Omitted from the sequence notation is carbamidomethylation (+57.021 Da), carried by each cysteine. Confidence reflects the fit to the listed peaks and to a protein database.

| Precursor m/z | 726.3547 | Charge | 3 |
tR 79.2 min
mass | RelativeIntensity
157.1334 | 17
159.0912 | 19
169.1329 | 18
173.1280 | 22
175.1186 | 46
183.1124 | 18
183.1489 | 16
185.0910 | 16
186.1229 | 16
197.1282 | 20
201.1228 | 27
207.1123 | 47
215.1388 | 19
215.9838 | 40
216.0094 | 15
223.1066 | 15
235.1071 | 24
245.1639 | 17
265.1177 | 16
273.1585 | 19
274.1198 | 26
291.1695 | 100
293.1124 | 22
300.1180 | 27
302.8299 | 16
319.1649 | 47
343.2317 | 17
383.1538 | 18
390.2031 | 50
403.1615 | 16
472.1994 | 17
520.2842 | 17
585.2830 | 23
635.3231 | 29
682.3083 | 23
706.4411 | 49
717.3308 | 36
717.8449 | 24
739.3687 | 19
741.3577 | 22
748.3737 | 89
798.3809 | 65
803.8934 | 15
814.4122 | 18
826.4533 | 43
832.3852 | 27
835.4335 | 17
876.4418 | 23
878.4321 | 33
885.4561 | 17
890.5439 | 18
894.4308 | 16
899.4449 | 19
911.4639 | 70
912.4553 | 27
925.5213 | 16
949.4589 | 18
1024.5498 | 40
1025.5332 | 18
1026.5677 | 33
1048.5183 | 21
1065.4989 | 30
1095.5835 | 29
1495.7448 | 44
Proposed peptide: (+42.01)-LYAYEPSDTALLYDNMKK (prob. 85%)
Modifications: acetylation on the N-terminus
Molecular formula: C99H149N21O32S
Calculated monoisotopic mass: 2176.0398 Da
Precursor error: +1.1 ppm
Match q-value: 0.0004
From protein: Anterior gradient protein 2 homolog (Agr2, O88312)
Protein positions: 149-166
Measured neutral mass: 2176.042 Da
Residues whose order the peaks leave open: L1-Y2, Y4-E5, P6-T9, D14-K18
Fragment matches: a2 = 291.1695 | y13^2+ = 748.3737 | y7 = 911.4639 | y6 = 798.3809 | b3 = 390.2031 | b2 = 319.1649 | y13 = 1495.7448 | y8 = 1024.5498 | y9 = 1095.5835 | y5 = 635.3231 | int PSD = 300.1180 | int PSDTAL = 585.2830 | b5 = 682.3083 | y13-H2O^2+ = 739.3687 | y15^2+ = 894.4308 | y14-H2O^2+ = 803.8934

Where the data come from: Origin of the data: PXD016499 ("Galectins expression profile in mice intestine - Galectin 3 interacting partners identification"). The biological material was derived from Mus musculus. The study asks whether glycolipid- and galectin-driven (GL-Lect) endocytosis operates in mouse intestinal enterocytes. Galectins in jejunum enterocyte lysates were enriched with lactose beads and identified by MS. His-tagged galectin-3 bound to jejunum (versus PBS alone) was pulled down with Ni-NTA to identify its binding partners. Conditions of this sample: strain: C57BL/6; material: jejunum enterocytes. Proteolytic enzyme: trypsin. Method used for fragmentation: HCD.